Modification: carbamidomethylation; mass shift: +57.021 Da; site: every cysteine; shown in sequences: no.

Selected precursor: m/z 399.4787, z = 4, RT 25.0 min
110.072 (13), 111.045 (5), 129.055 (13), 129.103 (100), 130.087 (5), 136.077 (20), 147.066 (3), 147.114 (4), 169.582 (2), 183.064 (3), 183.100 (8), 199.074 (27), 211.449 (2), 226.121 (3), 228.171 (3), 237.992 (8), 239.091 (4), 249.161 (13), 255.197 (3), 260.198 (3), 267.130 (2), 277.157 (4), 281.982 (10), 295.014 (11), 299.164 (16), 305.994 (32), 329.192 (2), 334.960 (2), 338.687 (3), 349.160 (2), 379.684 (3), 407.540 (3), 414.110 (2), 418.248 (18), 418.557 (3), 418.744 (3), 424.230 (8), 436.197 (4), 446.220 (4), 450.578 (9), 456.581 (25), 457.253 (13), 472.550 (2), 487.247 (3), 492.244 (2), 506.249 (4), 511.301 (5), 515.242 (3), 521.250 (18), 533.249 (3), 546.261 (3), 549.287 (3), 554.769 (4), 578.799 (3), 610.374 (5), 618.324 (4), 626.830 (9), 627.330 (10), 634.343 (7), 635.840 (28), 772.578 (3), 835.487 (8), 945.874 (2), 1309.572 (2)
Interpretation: VKPPGGHSPQVNHLK, 99%
PTMs: none; Error: +7.3 ppm; Bond coverage: 7 of 14; Measured neutral mass: 1593.886 Da; Residues whose order the peaks leave open: V1-K2, P4-S8, P9-Q10, N12-H13
Marked peaks: immonium H = 110.072, y1-H2O = 129.103, y1-NH3 = 130.087, y1 = 147.114, b2 = 228.171, y2 = 260.198, y7^2 = 418.248, y12^3 = 424.230, int. PGGHS = 436.197, int. PPGGH = 446.220, y13^3 = 456.581, y4 = 511.301, int. PPGGHS = 533.249, y11-NH3^2 = 578.799, y5 = 610.374, y12-H2O^2 = 626.830, y12-NH3^2 = 627.330, y12^2 = 635.840, y7 = 835.487

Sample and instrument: This one is from Homo sapiens. Digestion protease: trypsin. Fragmented by HCD.